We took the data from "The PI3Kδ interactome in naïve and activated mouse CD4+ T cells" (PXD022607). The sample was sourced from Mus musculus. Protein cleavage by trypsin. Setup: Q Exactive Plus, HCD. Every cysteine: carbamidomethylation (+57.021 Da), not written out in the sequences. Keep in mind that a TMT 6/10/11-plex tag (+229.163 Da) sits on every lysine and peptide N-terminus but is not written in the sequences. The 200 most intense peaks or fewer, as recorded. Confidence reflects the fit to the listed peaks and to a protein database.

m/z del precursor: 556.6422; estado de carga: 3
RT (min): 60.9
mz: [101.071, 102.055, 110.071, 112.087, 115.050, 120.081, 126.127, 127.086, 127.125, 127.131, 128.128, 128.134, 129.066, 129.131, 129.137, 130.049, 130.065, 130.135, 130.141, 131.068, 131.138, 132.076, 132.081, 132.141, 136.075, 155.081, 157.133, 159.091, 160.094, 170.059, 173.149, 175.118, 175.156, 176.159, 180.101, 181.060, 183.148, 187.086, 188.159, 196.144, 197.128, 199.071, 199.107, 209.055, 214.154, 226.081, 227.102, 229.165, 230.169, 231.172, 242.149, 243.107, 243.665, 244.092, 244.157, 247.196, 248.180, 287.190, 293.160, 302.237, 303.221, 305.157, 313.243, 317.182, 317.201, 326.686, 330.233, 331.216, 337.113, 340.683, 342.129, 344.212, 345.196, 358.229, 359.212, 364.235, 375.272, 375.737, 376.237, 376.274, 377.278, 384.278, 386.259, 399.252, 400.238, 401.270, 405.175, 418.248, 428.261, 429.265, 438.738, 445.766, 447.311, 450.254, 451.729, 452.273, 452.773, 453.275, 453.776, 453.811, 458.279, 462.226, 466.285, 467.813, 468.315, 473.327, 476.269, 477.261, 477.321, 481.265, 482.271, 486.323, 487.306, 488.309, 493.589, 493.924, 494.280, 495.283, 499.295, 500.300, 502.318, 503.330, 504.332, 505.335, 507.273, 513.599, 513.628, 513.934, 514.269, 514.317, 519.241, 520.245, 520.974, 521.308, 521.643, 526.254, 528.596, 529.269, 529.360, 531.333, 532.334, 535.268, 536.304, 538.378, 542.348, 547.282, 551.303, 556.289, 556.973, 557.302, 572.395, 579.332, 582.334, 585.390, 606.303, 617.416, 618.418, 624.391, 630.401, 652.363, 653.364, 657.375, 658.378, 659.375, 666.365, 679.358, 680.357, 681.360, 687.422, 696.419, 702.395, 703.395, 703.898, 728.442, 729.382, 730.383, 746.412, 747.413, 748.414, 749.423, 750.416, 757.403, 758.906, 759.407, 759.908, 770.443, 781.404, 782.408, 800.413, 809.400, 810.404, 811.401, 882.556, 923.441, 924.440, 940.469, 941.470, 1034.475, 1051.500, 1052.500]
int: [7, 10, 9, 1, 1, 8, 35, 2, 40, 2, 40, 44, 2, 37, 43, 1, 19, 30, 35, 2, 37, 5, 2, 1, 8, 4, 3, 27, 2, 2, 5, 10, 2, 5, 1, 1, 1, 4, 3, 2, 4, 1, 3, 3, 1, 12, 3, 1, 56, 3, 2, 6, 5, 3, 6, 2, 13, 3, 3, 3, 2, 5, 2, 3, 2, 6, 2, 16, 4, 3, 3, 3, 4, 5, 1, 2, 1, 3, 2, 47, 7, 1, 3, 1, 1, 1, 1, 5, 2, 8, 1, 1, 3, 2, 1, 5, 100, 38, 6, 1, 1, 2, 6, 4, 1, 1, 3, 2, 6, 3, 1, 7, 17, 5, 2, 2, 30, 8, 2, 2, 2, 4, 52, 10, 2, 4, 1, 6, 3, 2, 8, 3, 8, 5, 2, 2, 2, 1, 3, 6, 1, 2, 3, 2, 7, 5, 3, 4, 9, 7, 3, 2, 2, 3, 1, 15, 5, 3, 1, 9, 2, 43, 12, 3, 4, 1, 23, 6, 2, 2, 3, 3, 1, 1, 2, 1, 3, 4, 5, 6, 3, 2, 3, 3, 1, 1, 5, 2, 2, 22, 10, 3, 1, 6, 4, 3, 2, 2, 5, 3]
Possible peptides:
  TYWENQIQK, 0.99
Mods: only the fixed ones
Molecular formula: C71[13C]8H120N16[15N]2O21
Theoretical neutral mass: 1666.9085 Da
Explained intensity: 55%
Bond coverage: 8 of 8
What each peak is:
* 101.071 = imm(Q)
* 102.055 = imm(E)
* 126.127 = reporter ion
* 127.125 = reporter ion
* 127.131 = reporter ion
* 128.128 = reporter ion
* 128.134 = reporter ion
* 129.131 = reporter ion
* 129.137 = reporter ion
* 130.135 = reporter ion
* 130.141 = reporter ion
* 131.138 = reporter ion
* 132.141 = reporter ion 13C
* 136.075 = imm(Y)
* 159.091 = imm(W)
* 160.094 = imm(W) 13C
* 230.169 = cleaved tag
* 231.172 = cleaved tag 13C
* 244.157 = y2-NH3++
* 303.221 = a1
* 331.216 = b1
* 376.274 = y1
* 377.278 = y1 13C
* 466.285 = a2
* 476.269 = b2-H2O
* 486.323 = y2-H2O
* 487.306 = y2-NH3
* 488.309 = y2-NH3 13C
* 494.280 = b2
* 495.283 = b2 13C
* 504.332 = y2
* 505.335 = y2 13C
* 617.416 = y3
* 618.418 = y3 13C
* 652.363 = a3
* 653.364 = a3 13C
* 680.357 = b3
* 681.360 = b3 13C
* 728.442 = y4-NH3
* 781.404 = a4
* 782.408 = a4 13C
* 809.400 = b4
* 810.404 = b4 13C
* 811.401 = b4 13C2
* 923.441 = b5
* 924.440 = b5 13C
* 1034.475 = b6-NH3
* 1051.500 = b6
* 1052.500 = b6 13C